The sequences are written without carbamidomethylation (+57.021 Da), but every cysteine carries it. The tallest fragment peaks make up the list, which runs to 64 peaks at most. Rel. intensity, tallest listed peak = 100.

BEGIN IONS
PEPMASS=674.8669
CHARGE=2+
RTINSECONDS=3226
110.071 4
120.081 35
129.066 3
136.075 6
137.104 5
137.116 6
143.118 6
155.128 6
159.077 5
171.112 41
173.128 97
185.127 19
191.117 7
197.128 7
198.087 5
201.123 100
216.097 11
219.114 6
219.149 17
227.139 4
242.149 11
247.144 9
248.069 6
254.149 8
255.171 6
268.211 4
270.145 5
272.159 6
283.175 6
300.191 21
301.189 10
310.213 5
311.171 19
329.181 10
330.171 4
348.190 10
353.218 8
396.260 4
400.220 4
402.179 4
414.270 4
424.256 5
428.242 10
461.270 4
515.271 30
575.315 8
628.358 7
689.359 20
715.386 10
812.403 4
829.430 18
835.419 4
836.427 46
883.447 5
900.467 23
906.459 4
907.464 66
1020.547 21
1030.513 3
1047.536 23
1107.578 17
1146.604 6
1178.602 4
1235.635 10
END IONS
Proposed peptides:
1. LGASLAFNNIYR[Label:13C(6)15N(4)] (0.99)
Mods: a heavy SILAC label on R12; Elemental formula: C55[13C]6H95N13[15N]4O17; Theoretical neutral mass: 1347.7175 Da; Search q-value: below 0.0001; Precursor neutral mass: 1347.719 Da
Ion assignments: y(1) 185.127, y(2) 348.190, y(3) 461.270, y(4) 575.315, y(5) 689.359, y(6) 836.427, y(7) 907.464, y(8) 1020.547, y(9) 1107.578, y(11) 1235.635, b(2) 171.112, b(3) 242.149, b(4) 329.181, b(4)-H2O 311.171, b(5)-H2O 424.256, a(2) 143.118, a(4) 301.189, internal GA 129.066, internal AS 159.077, internal SL-CO 173.128, internal AF-CO 191.117, internal GAS-H2O 198.087, internal SL 201.123, internal GAS 216.097, internal AF 219.114, internal ASL-H2O 254.149, internal ASL 272.159, imm(F) 120.081, imm(Y) 136.075

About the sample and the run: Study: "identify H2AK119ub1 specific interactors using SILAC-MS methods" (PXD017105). Sample from Homo sapiens. Experimental condition: strain: HEK293T; material: nuclear extract pull-down; extract: mononucleosome pull-down, in-gel digest; bait: H2AK119ub1 mononucleosome and unmodified H2A mononucleosome mixed. Digested with trypsin. Note that the data were acquired on Q Exactive with HCD fragmentation.